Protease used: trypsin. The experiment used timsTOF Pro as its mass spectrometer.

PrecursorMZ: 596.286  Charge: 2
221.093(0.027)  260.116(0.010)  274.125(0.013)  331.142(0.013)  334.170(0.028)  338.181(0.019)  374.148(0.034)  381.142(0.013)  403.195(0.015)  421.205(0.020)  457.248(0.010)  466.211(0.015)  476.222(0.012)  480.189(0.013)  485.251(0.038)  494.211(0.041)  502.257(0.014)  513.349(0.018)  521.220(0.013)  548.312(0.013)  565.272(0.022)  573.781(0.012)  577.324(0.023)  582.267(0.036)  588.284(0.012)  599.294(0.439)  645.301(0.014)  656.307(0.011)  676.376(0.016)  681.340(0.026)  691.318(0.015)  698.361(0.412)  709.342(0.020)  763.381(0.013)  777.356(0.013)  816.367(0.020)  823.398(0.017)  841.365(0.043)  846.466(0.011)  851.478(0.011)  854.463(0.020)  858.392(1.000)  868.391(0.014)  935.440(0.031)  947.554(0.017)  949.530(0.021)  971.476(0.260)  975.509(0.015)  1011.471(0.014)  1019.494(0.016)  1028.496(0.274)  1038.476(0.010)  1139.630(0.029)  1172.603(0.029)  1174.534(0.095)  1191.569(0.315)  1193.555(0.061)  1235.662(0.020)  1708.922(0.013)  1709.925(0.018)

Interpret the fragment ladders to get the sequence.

Precursor m/z = 596.286, charge = 2+, neutral mass = 1190.557 Da.

Starting from water plus a proton (19.018), the y series reads from the C-terminus:
y2 338.181: +319.163 = possibly R + Y
y3 485.251: +147.070 = F
y4 599.294: +114.043 = N
y5 698.361: +99.067 = V
y6 858.392: +160.031 = C(+57.02)
y7 971.476: +113.084 = L/I
y8 1028.496: +57.020 = G
Mass difference, last y ion to MH+: 163.07 = Y

b series, N-terminal residue first, counted from a proton (1.007):
b2 221.093: +220.086 = possibly G + Y
b4 494.211: +273.118 = possibly C(+57.02) + L/I, or S + W

What the steps support is YGLC(cam)VNF{319.163}; they leave the rest open. Each L may be isoleucine.

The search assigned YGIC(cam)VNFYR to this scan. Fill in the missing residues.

The gap of 319.163 is YR, calculated 319.164.
Its calculated mass is 1190.554 Da, and the precursor gives 1190.557.

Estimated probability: 0.99
Annotation:
  221.093 b2
  331.142 internal GIC(cam)
  338.181 y2
  374.148 internal C(cam)VN
  466.211 a4
  485.251 y3
  494.211 b4
  521.220 internal C(cam)VNF
  582.267 y4-NH3
  599.294 y4
  681.340 y5-NH3
  698.361 y5
  841.365 y6-NH3
  858.392 y6
  971.476 y7
  1011.471 y8-NH3
  1028.496 y8